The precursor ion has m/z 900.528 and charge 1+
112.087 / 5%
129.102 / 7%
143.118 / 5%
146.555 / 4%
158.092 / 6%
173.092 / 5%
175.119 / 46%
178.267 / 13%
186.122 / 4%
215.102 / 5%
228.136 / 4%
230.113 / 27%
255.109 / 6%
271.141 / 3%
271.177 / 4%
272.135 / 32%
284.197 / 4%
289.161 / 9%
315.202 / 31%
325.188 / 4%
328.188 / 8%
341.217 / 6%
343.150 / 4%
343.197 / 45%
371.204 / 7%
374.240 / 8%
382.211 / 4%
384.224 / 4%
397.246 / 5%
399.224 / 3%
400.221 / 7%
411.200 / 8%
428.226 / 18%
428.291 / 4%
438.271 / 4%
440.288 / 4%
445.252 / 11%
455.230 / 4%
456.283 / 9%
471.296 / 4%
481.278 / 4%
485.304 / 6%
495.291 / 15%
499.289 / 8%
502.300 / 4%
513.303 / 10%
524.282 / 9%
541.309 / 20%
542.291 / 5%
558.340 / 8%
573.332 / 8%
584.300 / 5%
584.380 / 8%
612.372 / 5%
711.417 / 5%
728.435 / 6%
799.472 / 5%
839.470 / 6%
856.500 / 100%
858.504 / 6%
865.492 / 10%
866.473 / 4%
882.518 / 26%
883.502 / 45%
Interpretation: TAGIIGVNR
Posterior probability: 0.99
Also possible: n/a
Formula: C38H69N13O12 | Intensity explained: 53% | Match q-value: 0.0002 | Protein match: Clathrin heavy chain 1 (CLTC, Q00610) | Location: 312-320 | Taxon: Homo sapiens | Precursor neutral mass: 899.521 Da | Residues whose order the peaks leave open: none
Fragment matches: y1 (175.119); y2 (289.161); y4 (445.252); y5 (558.340); y7 (728.435); y8 (799.472); b2 (173.092); b3 (230.113); b4 (343.197); b5 (456.283); b6 (513.303); b7 (612.372); y4-NH3 (428.226); y5-NH3 (541.309); y7-NH3 (711.417); b4-H2O (325.188); b5-H2O (438.271); b6-H2O (495.291); a4 (315.202); a7 (584.380); precursor-H2O (882.518); precursor-NH3 (883.502); int(GVN) (271.141); int(GII) (284.197); int(GIIG) (341.217); int(IGVN) (384.224); immonium R-NH3 (112.087)
Further peaks fit a co-eluting peptide: DVIAQGIGK/1 at m/z 900.52, with b2 (215.102); b3 (328.188); y4 (374.240); b4 (399.224); y5 (502.300); y6 (573.332); b6 (584.300)

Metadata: The analysed material came from Homo sapiens. The sample: clinical group: acute myeloid leukemia; extract: HLA-bound peptides (immunoprecipitation). The peptides were not produced by a protease digestion step. The data were collected using HCD fragmentation.